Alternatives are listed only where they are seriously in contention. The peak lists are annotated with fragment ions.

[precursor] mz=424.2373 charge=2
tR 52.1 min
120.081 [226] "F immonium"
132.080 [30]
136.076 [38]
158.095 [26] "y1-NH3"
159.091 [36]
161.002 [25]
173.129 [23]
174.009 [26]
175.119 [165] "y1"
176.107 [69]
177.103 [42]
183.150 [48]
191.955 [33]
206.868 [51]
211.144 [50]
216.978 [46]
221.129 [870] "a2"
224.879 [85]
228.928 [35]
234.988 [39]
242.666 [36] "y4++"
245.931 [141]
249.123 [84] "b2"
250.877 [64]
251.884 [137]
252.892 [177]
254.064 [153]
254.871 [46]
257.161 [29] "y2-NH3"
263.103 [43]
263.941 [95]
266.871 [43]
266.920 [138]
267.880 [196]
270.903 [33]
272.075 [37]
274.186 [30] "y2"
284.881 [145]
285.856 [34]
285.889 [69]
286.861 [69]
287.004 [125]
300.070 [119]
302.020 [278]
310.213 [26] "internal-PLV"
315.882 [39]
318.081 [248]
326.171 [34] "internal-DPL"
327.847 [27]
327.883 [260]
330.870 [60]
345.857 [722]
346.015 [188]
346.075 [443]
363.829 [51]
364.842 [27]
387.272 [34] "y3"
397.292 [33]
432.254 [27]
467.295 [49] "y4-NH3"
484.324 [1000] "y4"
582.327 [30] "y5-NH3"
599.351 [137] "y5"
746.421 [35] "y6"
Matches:
1. TFDPLVR | 99%
PTMs: none
Mass error: +0.1 ppm
Intensity explained: 36%
Bond coverage: 6 of 6
Precursor neutral mass: 846.460 Da

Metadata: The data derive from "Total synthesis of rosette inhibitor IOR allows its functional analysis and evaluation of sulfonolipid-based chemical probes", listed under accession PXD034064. The protease here was trypsin.